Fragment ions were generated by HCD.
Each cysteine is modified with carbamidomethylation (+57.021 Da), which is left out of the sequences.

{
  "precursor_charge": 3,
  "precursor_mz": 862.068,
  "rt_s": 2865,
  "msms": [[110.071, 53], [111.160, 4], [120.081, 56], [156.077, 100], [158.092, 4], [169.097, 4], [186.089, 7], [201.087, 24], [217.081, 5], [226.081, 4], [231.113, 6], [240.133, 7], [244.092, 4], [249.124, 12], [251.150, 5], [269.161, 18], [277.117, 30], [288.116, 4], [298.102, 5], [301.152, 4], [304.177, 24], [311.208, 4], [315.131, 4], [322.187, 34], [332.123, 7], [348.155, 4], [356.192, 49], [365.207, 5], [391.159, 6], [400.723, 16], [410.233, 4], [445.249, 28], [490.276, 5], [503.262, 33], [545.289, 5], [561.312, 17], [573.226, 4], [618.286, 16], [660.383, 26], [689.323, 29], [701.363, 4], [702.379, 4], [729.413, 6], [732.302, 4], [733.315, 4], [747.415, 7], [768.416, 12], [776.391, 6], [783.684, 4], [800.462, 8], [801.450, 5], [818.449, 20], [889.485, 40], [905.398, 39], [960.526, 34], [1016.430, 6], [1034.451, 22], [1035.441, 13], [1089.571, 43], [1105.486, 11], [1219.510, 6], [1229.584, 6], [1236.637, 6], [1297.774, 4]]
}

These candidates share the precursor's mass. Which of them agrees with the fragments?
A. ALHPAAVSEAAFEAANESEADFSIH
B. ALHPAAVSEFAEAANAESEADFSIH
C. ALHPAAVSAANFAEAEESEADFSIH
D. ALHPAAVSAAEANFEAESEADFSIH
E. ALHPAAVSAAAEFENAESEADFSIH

Option E. b and y ions matched in the spectrum: 14 for A, 15 for B, 16 for C, 19 for D and 22 for E.

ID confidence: high, 99%
Fragment annotation: 110.07 immonium H, 120.08 immonium F, 156.08 y1, 158.09 internal NA-CO, 169.10 internal PA, 186.09 internal NA, 201.09 internal AE, 217.08 internal ES, 226.08 internal EN-H2O, 240.13 internal PAA, 244.09 internal EN, 249.12 internal EF-CO, 251.15 y2-H2O, 269.16 y2, 277.12 internal EF, 301.15 internal SAAA, 304.18 b3-H2O, 315.13 internal ENA, 322.19 b3, 348.16 internal AEF, 356.19 y3, 365.21 b8-H2O++, 391.16 internal FEN, 400.72 b9-H2O++, 445.25 b10++, 490.28 b5, 503.26 y4, 545.29 b12++, 561.31 b6, 618.29 y5, 660.38 b7, 689.32 y6, 729.41 b8-H2O, 747.42 b8, 818.45 b9, 889.49 b10, 905.40 y8, 960.53 b11, 1016.43 y9-H2O, 1034.45 y9, 1089.57 b12, 1105.49 y10, 1219.51 y11, 1236.64 b13